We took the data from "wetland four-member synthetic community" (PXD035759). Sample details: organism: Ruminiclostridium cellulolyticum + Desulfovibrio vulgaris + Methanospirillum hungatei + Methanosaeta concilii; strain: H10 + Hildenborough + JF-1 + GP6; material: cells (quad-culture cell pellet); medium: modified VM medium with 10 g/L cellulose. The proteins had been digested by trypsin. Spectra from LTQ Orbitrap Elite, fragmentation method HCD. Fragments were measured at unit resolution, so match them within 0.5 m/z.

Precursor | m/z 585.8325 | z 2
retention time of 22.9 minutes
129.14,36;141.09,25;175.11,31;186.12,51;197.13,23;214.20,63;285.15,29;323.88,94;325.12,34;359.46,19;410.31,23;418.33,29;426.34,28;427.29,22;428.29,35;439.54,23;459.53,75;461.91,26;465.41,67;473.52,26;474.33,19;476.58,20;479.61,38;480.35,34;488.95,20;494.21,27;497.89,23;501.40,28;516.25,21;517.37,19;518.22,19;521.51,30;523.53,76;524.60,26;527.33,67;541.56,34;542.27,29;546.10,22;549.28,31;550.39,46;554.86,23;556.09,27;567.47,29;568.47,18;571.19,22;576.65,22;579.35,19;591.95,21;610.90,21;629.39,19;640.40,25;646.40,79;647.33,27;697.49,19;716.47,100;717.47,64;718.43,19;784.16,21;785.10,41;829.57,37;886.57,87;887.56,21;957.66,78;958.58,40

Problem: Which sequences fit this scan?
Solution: VNAGLSQNLVR
P(correct): 99%
Alternative assignments: none

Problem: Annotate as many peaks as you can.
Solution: 175.11: y1; 186.12: a2; 197.13: b2-NH3; 214.20: b2; 285.15: b3; 479.61: y9(2+); 501.40: y4; 542.27: b6; 629.39: y5; 716.47: y6; 829.57: y7; 886.57: y8; 887.56: y8 M+1; 957.66: y9; 958.58: y9 M+1